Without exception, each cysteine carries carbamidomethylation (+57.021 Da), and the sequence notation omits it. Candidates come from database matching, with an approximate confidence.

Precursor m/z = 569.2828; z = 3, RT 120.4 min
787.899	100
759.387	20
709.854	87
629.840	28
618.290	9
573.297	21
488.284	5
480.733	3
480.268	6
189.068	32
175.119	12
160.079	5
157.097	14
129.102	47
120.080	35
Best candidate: MGVCLARDESVELAR
Conf.: 0.99
Next best: none
Mods: only the fixed ones | Chemical formula: C69H120N22O24S2 | Theoretical neutral mass: 1704.8287 Da | Error: -1.3 ppm | Intensity explained: 86% | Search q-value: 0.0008
Annotated peaks:
mz,ion
175.119,y(1)
488.284,y(4)
573.297,y(10)²⁺
629.840,y(11)²⁺
709.854,y(12)²⁺
759.387,y(13)²⁺
787.899,y(14)²⁺
189.068,b(2)
129.102,internal GV-CO
157.097,internal GV

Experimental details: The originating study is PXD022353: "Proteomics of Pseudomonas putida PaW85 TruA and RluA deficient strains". Organism(s): Pseudomonas putida KT2440. Sample details: strain: PaW85 (KT2440 isogenic); material: whole cells; genotype: rluA deletion; medium: M9 glucose + casamino acids; time: mid-log phase. Proteolysis was carried out with trypsin. Analysis was carried out on LTQ Orbitrap XL.